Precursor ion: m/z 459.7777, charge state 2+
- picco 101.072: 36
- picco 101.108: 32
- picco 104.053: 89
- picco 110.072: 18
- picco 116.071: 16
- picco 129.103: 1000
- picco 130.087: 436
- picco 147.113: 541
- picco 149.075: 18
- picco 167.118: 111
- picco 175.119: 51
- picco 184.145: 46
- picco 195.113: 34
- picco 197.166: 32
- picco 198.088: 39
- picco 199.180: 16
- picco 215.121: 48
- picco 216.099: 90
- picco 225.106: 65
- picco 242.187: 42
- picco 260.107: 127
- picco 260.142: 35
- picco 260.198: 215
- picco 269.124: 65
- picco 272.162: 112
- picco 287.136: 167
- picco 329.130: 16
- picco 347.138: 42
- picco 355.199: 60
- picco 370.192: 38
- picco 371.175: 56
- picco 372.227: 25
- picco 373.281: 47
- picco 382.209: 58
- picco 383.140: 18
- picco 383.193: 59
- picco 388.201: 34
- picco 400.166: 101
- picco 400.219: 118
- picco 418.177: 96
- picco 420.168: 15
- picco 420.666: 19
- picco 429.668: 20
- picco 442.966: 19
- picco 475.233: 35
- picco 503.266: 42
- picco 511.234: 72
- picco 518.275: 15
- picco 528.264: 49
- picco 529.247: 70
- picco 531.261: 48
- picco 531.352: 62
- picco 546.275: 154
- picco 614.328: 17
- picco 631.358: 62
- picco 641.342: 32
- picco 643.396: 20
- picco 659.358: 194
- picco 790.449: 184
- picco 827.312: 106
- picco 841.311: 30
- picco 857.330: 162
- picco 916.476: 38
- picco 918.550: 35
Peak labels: 147.113 (y1 +K) | 260.198 (y2 +I) | 373.281 (y3 +I) | 531.352 (y5 +SA) | 790.449 (y7 +MQ) | 260.142 (b2 +KM) | 388.201 (b3 +Q) | 475.233 (b4 +S) | 546.275 (b5 +A) | 659.358 (b6 +I) | 129.103 (y1-H2O) | 130.087 (y1-NH3) | 242.187 (y2-H2O) | 370.192 (b3-H2O) | 371.175 (b3-NH3) | 528.264 (b5-H2O) | 529.247 (b5-NH3) | 641.342 (b6-H2O) | 101.108 (a1) | 518.275 (a5) | 631.358 (a6) | 918.550 (p) | 198.088 (QS-H2O internal) | 216.099 (QS internal) | 260.107 (MQ internal) | 269.124 (QSA-H2O internal) | 272.162 (SAI internal) | 287.136 (QSA internal) | 329.130 (MQS-H2O internal) | 347.138 (MQS internal) | 400.219 (QSAI internal) | 418.177 (MQSA internal) | 101.072 (Imm-Q) | 104.053 (Imm-M)
Suggested sequence: KMQSAIIK
Confidence: confident, 99%
Explained intensity: 76%
Cleavages seen: 7 of 7
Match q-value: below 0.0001
Residues whose order the peaks leave open: none

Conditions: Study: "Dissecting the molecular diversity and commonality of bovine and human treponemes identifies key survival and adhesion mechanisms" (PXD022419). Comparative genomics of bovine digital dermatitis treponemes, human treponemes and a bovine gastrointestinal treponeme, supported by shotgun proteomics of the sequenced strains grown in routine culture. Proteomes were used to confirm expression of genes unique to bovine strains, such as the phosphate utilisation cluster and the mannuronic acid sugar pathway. Recorded for this sample: material: cell pellet. The protease here was trypsin. Instrument for these spectra: Q Exactive.